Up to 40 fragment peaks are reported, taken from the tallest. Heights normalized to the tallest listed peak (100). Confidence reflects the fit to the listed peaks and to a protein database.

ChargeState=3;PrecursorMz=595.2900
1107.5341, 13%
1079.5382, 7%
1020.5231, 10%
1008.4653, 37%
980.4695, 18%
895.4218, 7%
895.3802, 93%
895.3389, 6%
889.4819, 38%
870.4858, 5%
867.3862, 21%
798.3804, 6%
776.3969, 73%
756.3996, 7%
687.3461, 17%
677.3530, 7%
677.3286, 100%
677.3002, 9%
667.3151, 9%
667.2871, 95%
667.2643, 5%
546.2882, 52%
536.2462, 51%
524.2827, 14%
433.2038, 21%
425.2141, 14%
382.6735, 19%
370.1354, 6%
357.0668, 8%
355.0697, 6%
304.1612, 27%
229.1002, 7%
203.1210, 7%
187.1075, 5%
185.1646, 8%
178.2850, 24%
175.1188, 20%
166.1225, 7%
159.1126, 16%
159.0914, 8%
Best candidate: RYTDMPMLVMLEER (very strong, 99%)
Modifications: none; Calculated monoisotopic mass: 1782.8467 Da; Precursor mass error: +0.8 ppm; Share of listed intensity explained: 78%; Species: Escherichia coli; Observed mass: 1782.848 Da
What each peak is:
y1	175.1188
y2	304.1612
y3	433.2038
y4	546.2882
y5	677.3286
y6	776.3969
y7	889.4819
y8	1020.5231
b4	536.2462
b5	667.2871
b6^2	382.6735
b7	895.3802
b8	1008.4653
b9	1107.5341
a7	867.3862
a8	980.4695
a9	1079.5382
internal MP	229.1002

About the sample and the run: The sample comes from Escherichia coli. Sample details: run type: fraction series; strain: K12; material: affinity pull-down eluate from cell lysate; genotype: SPA-tagged yacL; treatment: anti-FLAG pull-down, bait YacL; extract: sulfo-SDA crosslinked tryptic peptides, peptide size exclusion fraction; fraction: SEC fraction 08. The digest was prepared with trypsin. The mass spectrometer used for acquisition was Orbitrap Fusion Lumos.